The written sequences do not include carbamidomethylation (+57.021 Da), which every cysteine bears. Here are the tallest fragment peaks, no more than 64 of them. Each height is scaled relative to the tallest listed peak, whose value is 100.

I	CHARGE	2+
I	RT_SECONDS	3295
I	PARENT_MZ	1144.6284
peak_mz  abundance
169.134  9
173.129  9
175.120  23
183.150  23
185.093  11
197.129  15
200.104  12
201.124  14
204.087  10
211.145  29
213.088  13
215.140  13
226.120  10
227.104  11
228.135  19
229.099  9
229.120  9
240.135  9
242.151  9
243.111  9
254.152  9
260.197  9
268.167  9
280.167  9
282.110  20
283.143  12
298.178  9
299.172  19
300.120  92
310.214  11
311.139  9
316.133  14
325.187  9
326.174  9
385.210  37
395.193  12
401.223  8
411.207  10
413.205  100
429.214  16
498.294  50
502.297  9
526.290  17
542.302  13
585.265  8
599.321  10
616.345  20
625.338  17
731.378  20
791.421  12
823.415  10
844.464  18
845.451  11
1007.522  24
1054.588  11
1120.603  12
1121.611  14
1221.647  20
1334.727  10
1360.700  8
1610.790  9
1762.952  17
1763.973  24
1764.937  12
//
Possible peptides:
* LPSDLPMSLLTLYLDNNQIK - 0.99
Intensity explained: 59% | Species: Cavia porcellus | Order not shown by the fragments: L1-P2, P6-L9, N17-Q18, I19-K20
Peak identities: y2 = 260.197, y4 = 502.297, y5 = 616.345, y6 = 731.378, y7 = 844.464, y8 = 1007.522, y9 = 1120.603, y10 = 1221.647, y11 = 1334.727, y15 = 1762.952, b2 = 211.145, b3 = 298.178, b4 = 413.205, b5 = 526.290, y5-NH3 = 599.321, b3-H2O = 280.167, b4-H2O = 395.193, b8-H2O = 823.415, a2 = 183.150, a4 = 385.210, a5 = 498.294, int(PSD-H2O) = 282.110, int(PSD) = 300.120, int(PMS) = 316.133, int(DLP) = 326.174, int(PMSLL) = 542.302, y9 iso1 = 1121.611

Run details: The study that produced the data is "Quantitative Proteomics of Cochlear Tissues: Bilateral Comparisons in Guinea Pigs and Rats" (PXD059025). The study's record names Rattus norvegicus and Cavia porcellus. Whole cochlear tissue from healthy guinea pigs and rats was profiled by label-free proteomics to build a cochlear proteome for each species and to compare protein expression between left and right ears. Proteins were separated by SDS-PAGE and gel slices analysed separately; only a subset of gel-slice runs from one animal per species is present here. Sample conditions: run type: fraction series; material: cochlea (whole tissue); health: healthy; extract: SDS-PAGE in-gel trypsin digest; fraction: gel slice 4. The peptides come from proteins digested with trypsin. Instrument = Q Exactive; fragmentation = HCD.